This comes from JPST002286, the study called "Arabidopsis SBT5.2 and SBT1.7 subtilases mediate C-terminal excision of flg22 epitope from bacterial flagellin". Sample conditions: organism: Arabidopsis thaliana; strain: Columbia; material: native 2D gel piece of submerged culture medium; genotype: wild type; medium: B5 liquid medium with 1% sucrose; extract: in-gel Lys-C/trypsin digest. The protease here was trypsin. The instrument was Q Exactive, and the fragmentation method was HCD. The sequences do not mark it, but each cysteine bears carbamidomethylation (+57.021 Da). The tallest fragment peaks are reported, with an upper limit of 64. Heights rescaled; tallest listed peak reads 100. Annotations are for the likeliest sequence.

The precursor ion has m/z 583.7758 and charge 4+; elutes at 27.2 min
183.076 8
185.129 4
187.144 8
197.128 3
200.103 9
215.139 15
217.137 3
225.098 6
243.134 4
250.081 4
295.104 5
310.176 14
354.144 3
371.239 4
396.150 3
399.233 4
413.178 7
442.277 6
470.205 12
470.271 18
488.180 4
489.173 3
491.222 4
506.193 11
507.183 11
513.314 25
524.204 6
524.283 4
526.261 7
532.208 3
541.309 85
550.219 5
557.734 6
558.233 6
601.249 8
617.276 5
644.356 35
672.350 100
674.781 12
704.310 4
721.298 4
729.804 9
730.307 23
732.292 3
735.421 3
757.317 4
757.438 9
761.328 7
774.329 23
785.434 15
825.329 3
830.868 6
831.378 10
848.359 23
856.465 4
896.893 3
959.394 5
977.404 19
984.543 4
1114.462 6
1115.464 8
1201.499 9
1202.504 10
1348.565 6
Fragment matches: IA internal (185.129) | AQ internal (200.103) | EI-CO internal (215.139) | SH internal (225.098) | EI internal (243.134) | y2 (310.176) | a3 (371.239) | b3 (399.233) | a4 (442.277) | y3 (470.205) | b4 (470.271) | a5 (513.314) | b5-NH3 (524.283) | b5 (541.309) | y9^2+ (557.734) | y9^2+ isotope (558.233) | y10^2+ (601.249) | y4 (617.276) | a6 (644.356) | b6 (672.350) | y11^2+ (674.781) | y5 (704.310) | y12-H2O^2+ (729.804) | y12-NH3^2+ (730.307) | a7 (757.438) | y6 (761.328) | y13^2+ (774.329) | b7 (785.434) | y14^2+ (830.868) | y7 (848.359) | b8 (856.465) | y8-H2O (959.394) | y8 (977.404) | y9 (1114.462) | y9 isotope (1115.464) | y10 (1201.499) | y10 isotope (1202.504) | y11 (1348.565)
Candidate: REIAAMLAQFSHESGSFCYK - very high
Calculated monoisotopic mass: 2331.0776 Da; Explained intensity: 81%; Backbone bonds with an ion: 16 of 19; Precursor neutral mass: 2331.074 Da; Order not fixed by the main ion series: R1-I3, Y19-K20